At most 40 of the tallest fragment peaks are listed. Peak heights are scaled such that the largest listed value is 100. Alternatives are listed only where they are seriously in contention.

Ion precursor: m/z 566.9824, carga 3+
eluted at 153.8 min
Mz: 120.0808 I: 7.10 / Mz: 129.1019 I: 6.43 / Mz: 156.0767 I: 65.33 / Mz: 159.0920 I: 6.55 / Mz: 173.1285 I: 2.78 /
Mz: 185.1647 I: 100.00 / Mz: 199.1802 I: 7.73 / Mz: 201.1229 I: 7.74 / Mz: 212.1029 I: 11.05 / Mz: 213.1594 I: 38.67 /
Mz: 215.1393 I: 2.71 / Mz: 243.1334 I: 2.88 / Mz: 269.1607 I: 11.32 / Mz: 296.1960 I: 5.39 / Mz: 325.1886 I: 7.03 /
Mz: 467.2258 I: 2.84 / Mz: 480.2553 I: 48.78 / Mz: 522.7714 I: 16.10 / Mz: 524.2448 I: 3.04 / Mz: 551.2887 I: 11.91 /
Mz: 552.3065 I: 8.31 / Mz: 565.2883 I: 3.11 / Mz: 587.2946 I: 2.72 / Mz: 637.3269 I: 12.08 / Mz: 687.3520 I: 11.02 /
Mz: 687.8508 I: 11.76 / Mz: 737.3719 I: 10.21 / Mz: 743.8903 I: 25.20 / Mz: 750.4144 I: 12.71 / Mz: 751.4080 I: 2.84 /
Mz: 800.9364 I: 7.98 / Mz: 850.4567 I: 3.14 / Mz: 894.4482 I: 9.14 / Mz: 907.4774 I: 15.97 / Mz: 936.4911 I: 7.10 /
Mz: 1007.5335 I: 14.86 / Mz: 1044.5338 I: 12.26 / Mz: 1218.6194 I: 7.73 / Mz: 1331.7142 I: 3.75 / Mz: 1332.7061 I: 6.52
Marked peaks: [(156.0767, "y1 +H"), (269.1607, "y2 +L"), (480.2553, "y4 +PN"), (551.2887, "y5 +A"), (737.3719, "y6 +W"), (850.4567, "y7 +L"), (907.4774, "y8 +G"), (1044.5338, "y9 +H"), (522.7714, "y9 2+"), (587.2946, "y10 2+ +E"), (687.3520, "y12 2+ +SL"), (743.8903, "y13 2+ +L"), (213.1594, "b2 +VL"), (185.1647, "a2"), (173.1285, "int LS-CO"), (201.1229, "int LS"), (212.1029, "int PN"), (215.1393, "int LE-CO"), (243.1334, "int LE"), (325.1886, "int PNL"), (467.2258, "int SLEH"), (159.0920, "immonium W"), (687.8508, "y12 2+ isotope")]
Peptide: VLLSLEHGLWAPNLH
Confidence: very strong, 99%
Lower-ranked matches: -
Chemical formula: C80H123N21O20
Calculated monoisotopic mass: 1697.9253 Da
Error: +0.0 ppm
Bond coverage: 11 of 14
Protein: Fatty acid synthase (FASN, P49327)
Organism: Homo sapiens
Measured neutral mass: 1697.925 Da

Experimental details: The biological source of the sample is Homo sapiens. The sample: material: cultured cells; medium: RPMI 1640 with 10% fetal calf serum. MS2 fragmentation method: HCD.